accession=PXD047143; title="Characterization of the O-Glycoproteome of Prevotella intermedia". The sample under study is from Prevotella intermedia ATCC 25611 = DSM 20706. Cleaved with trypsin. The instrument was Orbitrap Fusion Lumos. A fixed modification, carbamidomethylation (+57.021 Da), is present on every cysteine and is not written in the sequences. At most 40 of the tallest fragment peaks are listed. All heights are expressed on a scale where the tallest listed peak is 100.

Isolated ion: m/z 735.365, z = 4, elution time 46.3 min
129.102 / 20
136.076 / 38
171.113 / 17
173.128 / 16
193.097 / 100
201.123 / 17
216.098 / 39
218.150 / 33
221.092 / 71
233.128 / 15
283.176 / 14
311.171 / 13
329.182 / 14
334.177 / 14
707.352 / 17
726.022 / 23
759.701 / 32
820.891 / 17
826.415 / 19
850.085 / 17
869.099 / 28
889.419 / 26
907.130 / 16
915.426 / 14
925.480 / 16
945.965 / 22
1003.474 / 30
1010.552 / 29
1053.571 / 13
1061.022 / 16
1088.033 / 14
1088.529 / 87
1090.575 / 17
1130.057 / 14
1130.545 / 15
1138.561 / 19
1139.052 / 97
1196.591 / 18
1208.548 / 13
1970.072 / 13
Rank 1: GYLGASLTGLDLHYN(+0.98)GHDKFNFGLEAK
Reliability: very likely
Close rivals: -
Calculated mass: 2937.4297 Da
Species: Prevotella intermedia
Stretches of unproven order: G1-Y2, S6-L7, G9-L10, Y14-D18, F20-E25, A26-K27
Peak annotations: 218.150 -> y2+ | 925.480 -> y8+ | 1053.571 -> y9+ | 820.891 -> y14++ | 889.419 -> y15++ | 945.965 -> y16++ | 1003.474 -> y17++ | 1088.529 -> y19++ | 726.022 -> y19+++ | 1139.052 -> y20++ | 759.701 -> y20+++ | 826.415 -> y22+++ | 850.085 -> y23+++ | 869.099 -> y24+++ | 221.092 -> b2+ | 334.177 -> b3+ | 129.102 -> y1-H2O+ | 201.123 -> y2-NH3+ | 329.182 -> y3-H2O+ | 1130.057 -> y20-H2O++ | 1130.545 -> y20-NH3++ | 193.097 -> a2+ | 171.113 -> int LG | 216.098 -> int GAS | 136.076 -> immonium Y